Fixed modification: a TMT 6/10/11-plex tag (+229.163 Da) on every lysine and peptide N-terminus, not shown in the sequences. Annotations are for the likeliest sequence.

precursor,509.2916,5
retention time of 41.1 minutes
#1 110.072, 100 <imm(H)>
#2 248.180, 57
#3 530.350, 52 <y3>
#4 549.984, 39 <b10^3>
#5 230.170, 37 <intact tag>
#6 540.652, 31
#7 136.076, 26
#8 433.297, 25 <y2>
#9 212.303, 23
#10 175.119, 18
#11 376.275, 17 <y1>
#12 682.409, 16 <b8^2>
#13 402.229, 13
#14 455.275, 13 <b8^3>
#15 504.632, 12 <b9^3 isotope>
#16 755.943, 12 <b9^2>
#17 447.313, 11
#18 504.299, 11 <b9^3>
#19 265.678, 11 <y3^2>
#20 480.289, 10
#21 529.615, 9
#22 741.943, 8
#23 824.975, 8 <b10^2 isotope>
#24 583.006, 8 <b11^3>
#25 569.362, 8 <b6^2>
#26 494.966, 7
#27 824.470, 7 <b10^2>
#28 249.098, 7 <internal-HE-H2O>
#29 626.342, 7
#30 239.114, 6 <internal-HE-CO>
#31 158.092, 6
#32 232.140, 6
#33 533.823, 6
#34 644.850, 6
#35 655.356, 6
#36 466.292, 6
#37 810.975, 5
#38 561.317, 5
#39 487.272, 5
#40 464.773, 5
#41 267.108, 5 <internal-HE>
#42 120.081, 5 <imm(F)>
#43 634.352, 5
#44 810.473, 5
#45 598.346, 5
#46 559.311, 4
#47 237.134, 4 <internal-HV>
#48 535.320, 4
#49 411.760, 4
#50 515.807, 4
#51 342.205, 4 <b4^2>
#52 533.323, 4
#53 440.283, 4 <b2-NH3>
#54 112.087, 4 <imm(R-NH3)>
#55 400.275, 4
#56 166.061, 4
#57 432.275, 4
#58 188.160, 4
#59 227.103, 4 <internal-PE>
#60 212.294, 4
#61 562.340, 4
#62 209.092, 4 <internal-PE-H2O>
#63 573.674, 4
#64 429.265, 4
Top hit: RAPEPKPEFHVHEPGK (prob. 0.99)
PTMs: only the fixed ones | Theoretical neutral mass: 2541.4425 Da | Bonds covered: 9 of 15 | Protein's organism: Equus caballus | Observed mass: 2541.422 Da

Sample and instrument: The sample analysed here came from Equus caballus. The proteins had been digested by trypsin. Instrument | Q Exactive HF.